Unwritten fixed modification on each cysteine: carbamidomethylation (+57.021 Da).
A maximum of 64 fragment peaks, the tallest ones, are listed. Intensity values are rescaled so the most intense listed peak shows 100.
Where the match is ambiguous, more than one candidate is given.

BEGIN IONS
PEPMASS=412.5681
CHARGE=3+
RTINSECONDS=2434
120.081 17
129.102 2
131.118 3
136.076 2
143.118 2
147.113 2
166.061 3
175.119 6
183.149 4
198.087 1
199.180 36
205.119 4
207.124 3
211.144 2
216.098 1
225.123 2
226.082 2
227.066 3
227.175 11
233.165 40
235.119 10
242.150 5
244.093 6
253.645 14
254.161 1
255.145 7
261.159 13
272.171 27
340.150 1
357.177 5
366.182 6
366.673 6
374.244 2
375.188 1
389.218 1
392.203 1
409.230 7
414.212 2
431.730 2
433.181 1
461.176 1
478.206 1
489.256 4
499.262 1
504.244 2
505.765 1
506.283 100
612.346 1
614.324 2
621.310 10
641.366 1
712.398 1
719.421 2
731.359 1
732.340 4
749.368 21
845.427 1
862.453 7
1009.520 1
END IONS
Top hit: LLFLQDPHPR [confident]
Mods: none | Calculated mass: 1234.6822 Da | Error: +0.2 ppm | Cleavages seen: 8 of 9 | Measured neutral mass: 1234.682 Da
Fragment ions:
| m/z | ion |
|---|---|
| 120.081 | immonium F |
| 175.119 | y1+ |
| 199.180 | a2+ |
| 205.119 | y3++ |
| 207.124 | int(PH-CO) |
| 216.098 | int(QD-CO) |
| 227.175 | b2+ |
| 233.165 | int(LF-CO) |
| 235.119 | int(PH) |
| 242.150 | int(LQ) |
| 244.093 | int(QD) |
| 253.645 | y4++ |
| 254.161 | y2-H2O+ |
| 255.145 | y2-NH3+ |
| 261.159 | int(LF) |
| 272.171 | y2+ |
| 357.177 | int(LQD) |
| 366.182 | y6-H2O++ |
| 366.673 | y6-NH3++ |
| 374.244 | b3+ |
| 375.188 | y6++ |
| 389.218 | int(FLQ) |
| 392.203 | y3-NH3+ |
| 409.230 | y3+ |
| 431.730 | y7++ |
| 478.206 | int(QDPH) |
| 489.256 | y4-NH3+ |
| 504.244 | int(FLQD) |
| 506.283 | y4+ |
| 621.310 | y5+ |
| 712.398 | b6-H2O+ |
| 731.359 | y6-H2O+ |
| 732.340 | y6-NH3+ |
| 749.368 | y6+ |
| 845.427 | y7-NH3+ |
| 862.453 | y7+ |
| 1009.520 | y8+ |

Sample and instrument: The sample was prepared from Homo sapiens. Recorded for this sample: clinical group: histologically normal; time: adult; material: monocytes; extract: basic reversed-phase peptide fractionation; method: basic reversed-phase fractionation, LTQ Orbitrap Elite; fraction: 06. MS2 fragmentation method: HCD.